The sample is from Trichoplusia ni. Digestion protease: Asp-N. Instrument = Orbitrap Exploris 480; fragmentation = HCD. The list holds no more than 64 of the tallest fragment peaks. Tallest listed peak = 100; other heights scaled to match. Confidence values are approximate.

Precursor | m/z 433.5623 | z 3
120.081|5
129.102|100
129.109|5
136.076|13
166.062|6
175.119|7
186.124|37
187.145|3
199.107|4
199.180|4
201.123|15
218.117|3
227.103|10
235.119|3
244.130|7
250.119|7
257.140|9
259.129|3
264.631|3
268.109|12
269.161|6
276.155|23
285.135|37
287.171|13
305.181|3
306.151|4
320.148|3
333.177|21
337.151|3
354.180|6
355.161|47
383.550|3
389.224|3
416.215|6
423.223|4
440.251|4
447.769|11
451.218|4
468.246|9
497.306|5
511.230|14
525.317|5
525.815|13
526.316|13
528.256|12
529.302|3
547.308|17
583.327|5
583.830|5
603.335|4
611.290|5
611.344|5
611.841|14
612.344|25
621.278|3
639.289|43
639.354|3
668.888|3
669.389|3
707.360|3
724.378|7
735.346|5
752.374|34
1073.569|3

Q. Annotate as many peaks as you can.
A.
| m/z | ion |
|---|---|
| 276.155 | y(2) +KE |
| 333.177 | y(3) +G |
| 547.308 | y(5) +IT |
| 285.135 | b(2) +FH |
| 511.230 | b(4) +PE |
| 639.289 | b(5) +Q |
| 320.148 | b(5)^2+ |
| 752.374 | b(6) +L |
| 259.129 | y(2)-NH3 |
| 416.215 | y(4)-H2O |
| 529.302 | y(5)-H2O |
| 621.278 | b(5)-H2O |
| 735.346 | b(6)-NH3 |
| 257.140 | a(2) |
| 611.290 | a(5) |
| 724.378 | a(6) |
| 269.161 | internal TGK-H2O |
| 287.171 | internal TGK |
| 337.151 | internal PEQ-H2O |
| 355.161 | internal PEQ |
| 468.246 | internal PEQL |
| 120.081 | immonium F |

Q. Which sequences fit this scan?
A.
  FHPEQLITGKE	secure

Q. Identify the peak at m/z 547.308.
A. At m/z 547.308: y(5), corresponding to the last 5 residues (ITGKE), charge 1+.

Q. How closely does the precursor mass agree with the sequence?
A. A theoretical m/z of 433.5628 puts the error at -1.2 ppm.